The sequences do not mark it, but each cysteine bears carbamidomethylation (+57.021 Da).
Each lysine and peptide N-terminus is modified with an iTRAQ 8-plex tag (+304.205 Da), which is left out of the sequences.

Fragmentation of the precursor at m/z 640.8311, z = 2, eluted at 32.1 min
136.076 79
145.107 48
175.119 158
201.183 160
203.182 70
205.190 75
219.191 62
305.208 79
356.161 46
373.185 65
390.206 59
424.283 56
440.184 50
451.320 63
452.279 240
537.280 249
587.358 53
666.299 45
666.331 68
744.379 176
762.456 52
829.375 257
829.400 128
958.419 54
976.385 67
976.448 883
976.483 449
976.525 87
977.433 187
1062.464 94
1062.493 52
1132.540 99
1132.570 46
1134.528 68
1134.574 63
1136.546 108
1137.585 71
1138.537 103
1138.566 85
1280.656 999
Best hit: FYEFSQR (99%)
Modifications: only the fixed ones | Formula: C53[13C]7H85N14[15N]O16 | Calculated mass: 1279.6504 Da | Mass error: -2.1 ppm | Intensity explained: 43% | Backbone bonds with an ion: 5 of 6 | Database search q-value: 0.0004 | Source protein: CYFIP related Rac1 interactor B (CYRIB, A0ABI7WMQ5) | Organism: Felis catus | Observed mass: 1279.648 Da
Ion assignments: 136.08 [Y immonium] | 175.12 [y1] | 305.21 [cleaved tag] | 373.19 [y3-NH3] | 390.21 [y3] | 424.28 [a1] | 452.28 [b1] | 537.28 [y4] | 587.36 [a2] | 666.33 [y5] | 744.38 [b3] | 829.38 [y6] | 1280.66 [precursor]

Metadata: The sample under study is from Felis catus. Digestion enzyme: trypsin. Acquired on TripleTOF 5600.